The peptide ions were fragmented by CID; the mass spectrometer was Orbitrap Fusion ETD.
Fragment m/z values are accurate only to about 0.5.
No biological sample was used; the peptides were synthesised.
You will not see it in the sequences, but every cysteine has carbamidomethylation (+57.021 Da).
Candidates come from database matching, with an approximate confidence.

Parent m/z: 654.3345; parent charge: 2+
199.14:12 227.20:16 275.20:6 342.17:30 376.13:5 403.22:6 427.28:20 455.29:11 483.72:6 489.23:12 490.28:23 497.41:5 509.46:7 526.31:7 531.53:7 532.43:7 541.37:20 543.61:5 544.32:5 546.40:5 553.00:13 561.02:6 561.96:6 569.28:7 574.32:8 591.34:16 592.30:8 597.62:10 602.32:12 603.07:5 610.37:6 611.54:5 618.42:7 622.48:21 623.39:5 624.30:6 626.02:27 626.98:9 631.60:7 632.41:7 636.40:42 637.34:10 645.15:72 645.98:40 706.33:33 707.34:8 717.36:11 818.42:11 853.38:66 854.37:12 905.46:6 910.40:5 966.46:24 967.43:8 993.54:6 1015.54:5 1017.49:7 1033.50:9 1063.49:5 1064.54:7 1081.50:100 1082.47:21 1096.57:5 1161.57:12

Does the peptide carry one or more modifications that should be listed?
Reportable modification: yes; oxidation on M5.

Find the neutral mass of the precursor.
The neutral mass is 1306.654 Da, from (m/z − 1.00728) × 2.

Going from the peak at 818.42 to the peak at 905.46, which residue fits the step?
A gap of 87.04 fits serine (S), residue mass 87.03.

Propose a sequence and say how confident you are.
- LIDIM[Oxidation]DTSQQK	99%

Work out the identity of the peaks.
mz,ion
199.14,a2
227.20,b2
275.20,y2
342.17,b3
403.22,y3
427.28,a4 or y7++
455.29,b4
483.72,y8++
490.28,y4
541.37,y9++
591.34,y5
592.30,y5 13C
602.32,b5
645.15,p-H2O++
706.33,y6
707.34,y6 13C
717.36,b6
818.42,b7
853.38,y7
854.37,y7 13C
905.46,b8
966.46,y8
967.43,y8 13C
1015.54,b9-H2O
1033.50,b9
1063.49,y9-H2O
1064.54,y9-NH3
1081.50,y9
1082.47,y9 13C
1161.57,b10

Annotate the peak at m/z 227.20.
It is b2 at m/z 227.20: the first 2 residues (LI), charge 1+.

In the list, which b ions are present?
b2, b3, b4, b5, b6, b7, b8, b9 and b10.